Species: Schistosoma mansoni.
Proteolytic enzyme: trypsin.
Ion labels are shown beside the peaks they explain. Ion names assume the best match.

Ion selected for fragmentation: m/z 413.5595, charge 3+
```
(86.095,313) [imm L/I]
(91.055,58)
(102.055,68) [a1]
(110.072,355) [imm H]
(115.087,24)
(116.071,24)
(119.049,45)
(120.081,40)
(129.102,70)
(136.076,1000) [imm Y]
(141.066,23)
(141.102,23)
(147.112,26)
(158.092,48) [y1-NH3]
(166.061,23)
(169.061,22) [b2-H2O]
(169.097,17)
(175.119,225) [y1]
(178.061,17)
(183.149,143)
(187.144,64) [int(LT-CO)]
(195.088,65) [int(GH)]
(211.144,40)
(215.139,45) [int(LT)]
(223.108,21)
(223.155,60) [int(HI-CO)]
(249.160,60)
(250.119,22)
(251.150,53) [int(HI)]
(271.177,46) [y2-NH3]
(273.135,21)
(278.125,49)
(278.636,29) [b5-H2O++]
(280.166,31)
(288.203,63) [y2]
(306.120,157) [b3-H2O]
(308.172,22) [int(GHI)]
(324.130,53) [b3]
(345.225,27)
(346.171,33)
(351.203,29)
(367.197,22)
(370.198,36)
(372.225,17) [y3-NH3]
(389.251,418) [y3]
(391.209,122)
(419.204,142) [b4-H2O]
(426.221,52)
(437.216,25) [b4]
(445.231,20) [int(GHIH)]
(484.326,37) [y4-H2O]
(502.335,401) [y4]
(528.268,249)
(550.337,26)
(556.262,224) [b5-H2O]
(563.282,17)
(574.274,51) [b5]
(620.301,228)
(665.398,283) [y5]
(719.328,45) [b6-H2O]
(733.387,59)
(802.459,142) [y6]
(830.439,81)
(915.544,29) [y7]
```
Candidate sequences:
* EGHIHYLTIR, confident
Mass error: -0.1 ppm; Explained intensity: 72%; Measured neutral mass: 1237.657 Da; Stretches of unproven order: E1-H3
Further peaks fit a co-eluting peptide: APLSVTSYPIGHNHR [z=4] - b2 at 169.097, y3 at 426.221, y4 at 563.282, y5 at 620.301, y6 at 733.387, y7 at 830.439